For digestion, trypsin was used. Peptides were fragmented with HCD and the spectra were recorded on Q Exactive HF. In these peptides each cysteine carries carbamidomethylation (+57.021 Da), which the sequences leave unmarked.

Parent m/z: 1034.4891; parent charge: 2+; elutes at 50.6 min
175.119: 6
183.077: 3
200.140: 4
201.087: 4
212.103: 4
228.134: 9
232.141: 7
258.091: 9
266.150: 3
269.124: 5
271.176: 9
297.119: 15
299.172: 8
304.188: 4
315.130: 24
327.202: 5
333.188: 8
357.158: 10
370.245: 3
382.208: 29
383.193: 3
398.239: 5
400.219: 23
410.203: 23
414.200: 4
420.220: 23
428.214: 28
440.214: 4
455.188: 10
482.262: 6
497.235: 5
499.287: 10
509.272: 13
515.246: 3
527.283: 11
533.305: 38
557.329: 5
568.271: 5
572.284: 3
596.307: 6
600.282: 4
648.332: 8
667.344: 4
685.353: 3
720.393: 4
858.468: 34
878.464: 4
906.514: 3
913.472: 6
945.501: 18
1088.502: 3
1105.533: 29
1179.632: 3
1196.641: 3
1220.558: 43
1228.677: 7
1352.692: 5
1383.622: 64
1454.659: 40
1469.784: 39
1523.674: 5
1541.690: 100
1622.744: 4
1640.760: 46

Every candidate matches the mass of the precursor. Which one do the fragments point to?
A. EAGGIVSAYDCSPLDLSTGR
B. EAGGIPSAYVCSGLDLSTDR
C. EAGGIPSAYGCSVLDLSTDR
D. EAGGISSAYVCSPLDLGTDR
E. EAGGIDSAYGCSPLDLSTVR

(A)

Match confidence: 0.99
Peak identities:
m/z 175.119: y1
m/z 183.077: b2-18
m/z 201.087: b2
m/z 228.134: int GGI
m/z 232.141: y2
m/z 297.119: b4-18
m/z 299.172: int AGGI
m/z 315.130: b4
m/z 327.202: int GGIV
m/z 333.188: y3
m/z 400.219: a5
m/z 410.203: b5-18
m/z 420.220: y4
m/z 428.214: b5
m/z 499.287: a6
m/z 509.272: b6-18
m/z 527.283: b6
m/z 533.305: y5
m/z 596.307: b7-18
m/z 648.332: y6
m/z 667.344: b8-18
m/z 685.353: b8
m/z 858.468: y8
m/z 945.501: y9
m/z 1088.502: y10-17
m/z 1105.533: y10
m/z 1220.558: y11
m/z 1383.622: y12
m/z 1454.659: y13
m/z 1523.674: y14-18
m/z 1541.690: y14
m/z 1622.744: y15-18
m/z 1640.760: y15